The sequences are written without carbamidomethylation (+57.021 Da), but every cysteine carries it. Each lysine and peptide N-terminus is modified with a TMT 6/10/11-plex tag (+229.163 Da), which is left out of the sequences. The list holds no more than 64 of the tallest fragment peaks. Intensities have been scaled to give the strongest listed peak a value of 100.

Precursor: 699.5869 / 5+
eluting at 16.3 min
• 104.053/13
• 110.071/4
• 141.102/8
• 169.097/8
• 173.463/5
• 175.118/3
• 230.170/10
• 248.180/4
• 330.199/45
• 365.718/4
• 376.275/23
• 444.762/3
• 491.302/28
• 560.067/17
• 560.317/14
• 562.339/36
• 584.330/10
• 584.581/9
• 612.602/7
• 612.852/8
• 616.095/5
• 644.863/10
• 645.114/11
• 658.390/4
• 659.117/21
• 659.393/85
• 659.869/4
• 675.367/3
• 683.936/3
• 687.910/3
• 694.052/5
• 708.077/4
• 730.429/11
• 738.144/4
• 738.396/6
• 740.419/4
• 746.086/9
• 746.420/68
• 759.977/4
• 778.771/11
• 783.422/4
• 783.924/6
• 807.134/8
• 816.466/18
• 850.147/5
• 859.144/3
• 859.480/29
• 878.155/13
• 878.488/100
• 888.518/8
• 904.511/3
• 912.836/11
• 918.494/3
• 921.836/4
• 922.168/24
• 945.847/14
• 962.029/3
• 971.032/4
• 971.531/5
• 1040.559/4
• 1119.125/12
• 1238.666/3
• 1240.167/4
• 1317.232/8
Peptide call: GKEDEKPTRPPAQDPLEGMAPADK
ID confidence: high
Alternatives: none found
Monoisotopic mass: 3492.9058 Da | Precursor mass error: -2.2 ppm | Intensity explained: 69% | Bond coverage: 13 of 23 | Source protein: NOT2/NOT3/NOT5 C-terminal domain-containing protein (CTHT_0033050, G0S5I2) | Residues: 170-193 | Observed mass: 3492.898 Da | Order taken from the database: G1-D4, E5-K6, P7-Q13
Peak labels:
• 104.053/13 imm. M
• 110.071/4 ?
• 141.102/8 PA-CO internal
• 169.097/8 PA internal
• 173.463/5 ?
• 175.118/3 ?
• 230.170/10 whole tag
• 248.180/4 ?
• 330.199/45 y4(2+)
• 365.718/4 y5(2+)
• 376.275/23 y1
• 444.762/3 b4(2+)
• 491.302/28 y2
• 560.067/17 ?
• 560.317/14 ?
• 562.339/36 y3
• 584.330/10 ?
• 584.581/9 ?
• 612.602/7 ?
• 612.852/8 ?
• 616.095/5 ?
• 644.863/10 ?
• 645.114/11 ?
• 658.390/4 ?
• 659.117/21 ?
• 659.393/85 y4
• 659.869/4 ?
• 675.367/3 ?
• 683.936/3 ?
• 687.910/3 b6(2+)
• 694.052/5 ?
• 708.077/4 b13(3+)
• 730.429/11 y5
• 738.144/4 ?
• 738.396/6 ?
• 740.419/4 ?
• 746.086/9 ?
• 746.420/68 b14(3+)
• 759.977/4 ?
• 778.771/11 b15(3+)
• 783.422/4 ?
• 783.924/6 ?
• 807.134/8 ?
• 816.466/18 b16(3+)
• 850.147/5 ?
• 859.144/3 ?
• 859.480/29 b17(3+)
• 878.155/13 ?
• 878.488/100 b18(3+)
• 888.518/8 b4
• 904.511/3 ?
• 912.836/11 ?
• 918.494/3 y7
• 921.836/4 ?
• 922.168/24 b19(3+)
• 945.847/14 b20(3+)
• 962.029/3 ?
• 971.032/4 ?
• 971.531/5 ?
• 1040.559/4 ?
• 1119.125/12 b14(2+)
• 1238.666/3 ?
• 1240.167/4 ?
• 1317.232/8 b18(2+)

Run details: Sampled organism(s): Thermochaetoides thermophila. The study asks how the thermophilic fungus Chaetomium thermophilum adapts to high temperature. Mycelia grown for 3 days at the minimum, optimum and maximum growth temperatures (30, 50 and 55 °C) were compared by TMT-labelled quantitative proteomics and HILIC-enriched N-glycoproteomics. Experimental condition: strain: CGMCC 3.17990; material: mycelium; medium: CCM medium; time: 3 days growth; temperature: 30, 50 and 55 °C mixed in one TMT set; fraction: 13. Enzymatic digestion was performed using trypsin. Measured on Q Exactive Plus (HCD).